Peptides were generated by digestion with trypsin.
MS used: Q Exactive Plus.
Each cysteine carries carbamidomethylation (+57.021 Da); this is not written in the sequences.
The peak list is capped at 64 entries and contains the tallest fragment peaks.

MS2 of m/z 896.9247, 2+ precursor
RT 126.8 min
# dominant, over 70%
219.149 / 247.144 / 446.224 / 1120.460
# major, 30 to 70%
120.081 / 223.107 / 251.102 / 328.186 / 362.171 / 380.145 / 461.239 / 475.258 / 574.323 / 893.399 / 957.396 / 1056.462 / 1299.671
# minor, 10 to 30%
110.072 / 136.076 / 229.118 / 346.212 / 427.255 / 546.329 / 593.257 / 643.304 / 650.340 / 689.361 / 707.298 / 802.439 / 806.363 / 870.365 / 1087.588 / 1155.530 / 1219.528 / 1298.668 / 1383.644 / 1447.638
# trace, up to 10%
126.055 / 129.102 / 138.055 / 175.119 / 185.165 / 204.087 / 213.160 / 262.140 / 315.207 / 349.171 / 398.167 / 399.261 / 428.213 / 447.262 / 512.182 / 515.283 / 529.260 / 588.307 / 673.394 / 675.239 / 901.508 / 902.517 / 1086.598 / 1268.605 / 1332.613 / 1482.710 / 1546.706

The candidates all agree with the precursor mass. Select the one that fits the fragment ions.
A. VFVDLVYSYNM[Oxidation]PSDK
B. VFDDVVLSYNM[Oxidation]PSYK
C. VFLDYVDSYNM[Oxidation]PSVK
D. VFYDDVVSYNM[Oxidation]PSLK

A, peptide VFVDLVYSYNM[Oxidation]PSDK.

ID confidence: very high
Marked peaks:
120.08	imm F
129.10	y(1)-H2O+
136.08	imm Y
185.17	internal LV-CO
213.16	internal LV
219.15	a(2)+
223.11	internal YS-CO
229.12	internal DL
247.14	b(2)+
251.10	internal YS
262.14	y(2)+
328.19	internal VDL
346.21	b(3)+
349.17	y(3)+
362.17	internal FVD
427.26	internal VDLV
428.21	y(4)-H2O+
446.22	y(4)+
461.24	b(4)+
512.18	internal SYNM[Oxidation]
529.26	y(5)-CH4SO+
546.33	a(5)+
574.32	b(5)+
593.26	y(5)+
643.30	y(6)-CH4SO+
673.39	b(6)+
707.30	y(6)+
806.36	y(7)-CH4SO+
870.37	y(7)+
893.40	y(8)-CH4SO+
957.40	y(8)+
1056.46	y(9)-CH4SO+
1120.46	y(9)+
1155.53	y(10)-CH4SO+
1219.53	y(10)+
1268.61	y(11)-CH4SO+
1332.61	y(11)+
1383.64	y(12)-CH4SO+
1447.64	y(12)+
1482.71	y(13)-CH4SO+
1546.71	y(13)+